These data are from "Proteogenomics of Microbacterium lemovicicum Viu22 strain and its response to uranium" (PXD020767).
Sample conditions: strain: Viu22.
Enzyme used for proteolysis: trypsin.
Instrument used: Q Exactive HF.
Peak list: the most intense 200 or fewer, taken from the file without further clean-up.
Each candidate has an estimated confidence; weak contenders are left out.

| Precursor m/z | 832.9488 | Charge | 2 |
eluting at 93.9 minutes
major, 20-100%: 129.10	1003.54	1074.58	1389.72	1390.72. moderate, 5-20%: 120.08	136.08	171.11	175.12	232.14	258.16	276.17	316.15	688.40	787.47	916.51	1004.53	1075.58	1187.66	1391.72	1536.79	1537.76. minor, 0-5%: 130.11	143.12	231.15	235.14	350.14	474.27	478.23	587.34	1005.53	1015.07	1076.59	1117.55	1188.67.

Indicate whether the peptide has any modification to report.
No, none.

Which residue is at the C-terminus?
That is arginine (R).

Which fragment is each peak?
y1 175.12, y2 232.14, y4 474.27, y5 587.34, y6 688.40, y7 787.47, y8 916.51, y9 1003.54, y10 1074.58, y11 1187.66, y13 1389.72, y14 1536.79, b2 276.17, b4 478.23, b2-H2O 258.16, internal SDL 316.15, internal FSD 350.14, imm F 120.08, y10 iso1 1075.58, y10 iso2 1076.59, y11 iso1 1188.67, y13 iso1 1390.72, y13 iso2 1391.72

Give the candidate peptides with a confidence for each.
KFSDLASEVTLLEGR (99%)

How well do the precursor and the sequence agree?
With a calculated m/z of 832.9463, the error comes to +3.0 ppm.

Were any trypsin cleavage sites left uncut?
1, on the C-terminal side of K1.

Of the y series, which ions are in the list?
y1, y2, y4, y5, y6, y7, y8, y9, y10, y11, y13 and y14.